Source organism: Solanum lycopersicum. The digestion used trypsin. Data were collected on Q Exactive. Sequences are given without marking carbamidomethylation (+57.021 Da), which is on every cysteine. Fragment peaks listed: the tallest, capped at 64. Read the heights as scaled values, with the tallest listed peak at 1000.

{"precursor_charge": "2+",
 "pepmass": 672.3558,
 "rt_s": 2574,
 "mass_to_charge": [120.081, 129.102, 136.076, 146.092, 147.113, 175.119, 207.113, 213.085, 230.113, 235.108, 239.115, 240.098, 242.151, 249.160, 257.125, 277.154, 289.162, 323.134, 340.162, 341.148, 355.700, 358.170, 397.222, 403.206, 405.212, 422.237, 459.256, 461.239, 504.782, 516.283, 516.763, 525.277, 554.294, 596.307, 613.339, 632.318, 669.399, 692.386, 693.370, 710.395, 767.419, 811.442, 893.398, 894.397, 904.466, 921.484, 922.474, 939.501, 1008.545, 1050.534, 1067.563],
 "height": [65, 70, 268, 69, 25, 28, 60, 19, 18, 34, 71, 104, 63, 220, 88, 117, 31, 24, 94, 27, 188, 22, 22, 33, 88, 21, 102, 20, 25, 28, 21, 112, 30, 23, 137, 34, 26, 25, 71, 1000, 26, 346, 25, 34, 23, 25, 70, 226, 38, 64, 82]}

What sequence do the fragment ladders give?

The precursor at m/z 672.3558 with charge 2+ has a neutral mass of 1342.697 Da.

Take water plus a proton (19.018) as the start and read the y series from the C-terminus:
y1 175.119: +156.101 = R
y ion 289.162: +114.043 = a mass that would fit N, or G + G
y ion 403.206: +114.044 = N
y ion 516.283: +113.077 = L/I
y ion 613.339: +97.056 = P
y ion 710.395: +97.056 = P
y ion 811.442: +101.047 = T
y ion 939.501: +128.059 = Q
y ion 1067.563: +128.062 = Q
How far from the last y ion to MH+? 276.14 = maybe L/I + Y; order not shown

In the b series, reading runs from the N-terminus and begins at a proton (1.007):
b2 277.154: +276.147 = maybe L/I + Y; order not shown
b3 405.212: +128.058 = Q

What the steps support is <276.147>QQTPPLN<114.043>R; they leave the rest open. L stands for leucine or isoleucine, which have the same mass.

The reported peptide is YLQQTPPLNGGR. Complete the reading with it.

276.147 = YL (calculated 276.147)
114.043 = GG (calculated 114.043)
Calculated mass 1342.699 Da; observed 1342.697 Da.

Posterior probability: 0.99
Matched peaks: 136.08 immonium Y, 175.12 y(1), 230.11 int. QT, 242.15 int. LQ, 249.16 a(2), 257.13 int. QQ, 277.15 b(2), 289.16 y(3), 340.16 int. QQT-H2O, 355.70 y(7) 2+, 358.17 int. QQT, 397.22 y(8)-H2O 2+, 403.21 y(4), 405.21 b(3), 422.24 int. PPLN, 516.28 y(5), 525.28 y(10)-H2O 2+, 596.31 y(6)-NH3, 613.34 y(6), 693.37 y(7)-NH3, 710.40 y(7), 811.44 y(8), 921.48 y(9)-H2O, 922.47 y(9)-NH3, 939.50 y(9), 1050.53 y(10)-NH3, 1067.56 y(10)